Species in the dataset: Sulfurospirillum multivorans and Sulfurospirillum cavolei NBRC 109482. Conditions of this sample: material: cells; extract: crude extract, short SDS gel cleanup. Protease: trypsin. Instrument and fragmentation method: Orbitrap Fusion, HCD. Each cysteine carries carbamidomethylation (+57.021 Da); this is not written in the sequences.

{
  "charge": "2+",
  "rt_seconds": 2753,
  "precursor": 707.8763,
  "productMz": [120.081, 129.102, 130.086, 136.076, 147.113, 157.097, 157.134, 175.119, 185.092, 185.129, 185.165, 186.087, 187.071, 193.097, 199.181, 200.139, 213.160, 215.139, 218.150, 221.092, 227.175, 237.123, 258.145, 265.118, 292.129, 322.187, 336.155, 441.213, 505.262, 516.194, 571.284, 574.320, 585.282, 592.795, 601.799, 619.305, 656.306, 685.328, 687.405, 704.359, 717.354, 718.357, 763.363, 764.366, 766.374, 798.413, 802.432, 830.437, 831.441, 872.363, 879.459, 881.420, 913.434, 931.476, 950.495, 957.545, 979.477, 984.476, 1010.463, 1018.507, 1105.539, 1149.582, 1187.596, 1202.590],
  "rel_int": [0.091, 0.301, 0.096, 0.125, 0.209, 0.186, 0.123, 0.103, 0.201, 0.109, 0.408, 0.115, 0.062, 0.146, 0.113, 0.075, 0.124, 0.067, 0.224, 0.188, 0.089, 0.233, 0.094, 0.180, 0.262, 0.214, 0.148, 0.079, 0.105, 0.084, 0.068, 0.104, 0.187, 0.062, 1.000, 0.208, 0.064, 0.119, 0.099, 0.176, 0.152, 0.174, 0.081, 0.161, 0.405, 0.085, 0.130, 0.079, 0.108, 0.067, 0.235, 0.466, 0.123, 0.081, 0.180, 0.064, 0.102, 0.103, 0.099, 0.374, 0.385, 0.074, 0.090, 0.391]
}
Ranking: {"VIPSSEDINELAK": "secure, 99%"}
Monoisotopic mass: 1413.7351 Da
Mass error: +2.1 ppm
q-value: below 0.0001
Protein's organism: Sulfurospirillum multivorans
Measured neutral mass: 1413.738 Da
Order not fixed by the main ion series: V1-I2, N9-L11
Interpreted peaks: {"129.10": "y1-H2O", "130.09": "y1-NH3", "147.11": "y1", "185.17": "a2", "200.14": "y2-H2O", "213.16": "b2", "218.15": "y2", "516.19": "internal-PSSED", "574.32": "y5", "592.80": "y11-H2O 2+", "601.80": "y11 2+", "687.41": "y6", "802.43": "y7", "931.48": "y8", "1018.51": "y9", "1105.54": "y10", "1202.59": "y11"}